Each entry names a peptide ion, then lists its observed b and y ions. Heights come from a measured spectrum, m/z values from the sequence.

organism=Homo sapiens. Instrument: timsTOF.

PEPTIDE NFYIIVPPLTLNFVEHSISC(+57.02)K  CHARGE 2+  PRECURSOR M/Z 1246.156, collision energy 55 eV
394.175 422 y3
425.182 324 b3
538.266 999 b4
594.292 160 y5
651.350 888 b5
750.419 373 b6
847.471 173 b7
1057.608 382 b9
1220.573 155 y10
1333.657 289 y11
1547.789 178 y13

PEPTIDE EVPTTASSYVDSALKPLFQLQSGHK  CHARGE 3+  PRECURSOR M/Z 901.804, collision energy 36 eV
229.118 614 b2
528.266 679 b5
529.293 496 y9++
599.304 712 b6
641.867 600 y11++
686.336 790 b7
777.444 816 y14++
884.491 816 y16++
966.023 490 y17++
1053.055 999 y19++
1074.565 320 b20++
1088.573 496 y20++
1139.097 529 y21++
1154.632 235 y10
1189.621 457 y22++
1238.148 568 y23++
1466.848 157 y13

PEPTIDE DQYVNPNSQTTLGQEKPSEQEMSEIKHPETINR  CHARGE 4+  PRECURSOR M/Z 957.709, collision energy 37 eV
244.093 999 b2
407.156 310 b3
506.225 442 b4
620.267 387 b5
856.425 519 y14++
866.448 115 y7
1012.989 463 y17++
1107.627 255 y9
1141.558 642 y19++
1205.587 238 y20++
1361.633 234 b12
1391.687 221 y24++
1418.655 174 b13

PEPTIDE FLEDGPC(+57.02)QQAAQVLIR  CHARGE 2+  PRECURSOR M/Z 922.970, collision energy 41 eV
261.160 313 b2
288.203 555 y2
390.202 714 b3
401.287 494 y3
500.355 543 y4
505.229 549 b4
562.251 296 b5
628.414 274 y5
659.304 241 b6
699.451 999 y6
770.488 977 y7
819.334 220 b7
898.547 829 y8
947.393 445 b8
1026.605 137 y9
1075.451 801 b9
1146.488 302 b10
1283.689 368 y11
1340.710 346 y12
1345.584 329 b12
1444.653 274 b13
1455.737 274 y13

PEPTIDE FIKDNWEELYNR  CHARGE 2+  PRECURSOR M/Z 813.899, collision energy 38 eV
289.162 601 y2
389.255 406 b3
452.225 728 y3
504.282 999 b4
565.309 754 y4
618.325 279 b5
694.352 626 y5
804.404 677 b6
823.394 372 y6
1009.474 423 y7
1062.489 745 b8
1123.517 262 y8
1238.544 212 y9
1366.639 584 y10

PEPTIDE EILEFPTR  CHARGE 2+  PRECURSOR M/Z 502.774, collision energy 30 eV
243.134 382 b2
276.167 291 y2
356.218 183 b3
373.219 353 y3
520.288 999 y4
632.329 145 b5
649.330 714 y5
762.414 253 y6
875.499 253 y7

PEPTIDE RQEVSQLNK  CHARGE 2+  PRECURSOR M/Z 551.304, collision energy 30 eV
261.156 610 y2
374.240 540 y3
414.210 895 b3
502.298 999 y4
513.278 610 b4
589.330 192 y5
600.310 813 b5
728.369 500 b6
841.453 215 b7
945.500 360 y8
955.496 314 b8

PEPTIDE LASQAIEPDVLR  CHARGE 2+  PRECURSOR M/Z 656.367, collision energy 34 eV
387.271 400 y3
400.219 266 b4
471.256 319 b5
584.340 284 b6
599.351 522 y5
713.383 463 b7
728.394 999 y6
841.478 189 y7
912.515 747 y8
1024.531 193 b10
1040.573 102 y9
1127.605 133 y10
1198.643 214 y11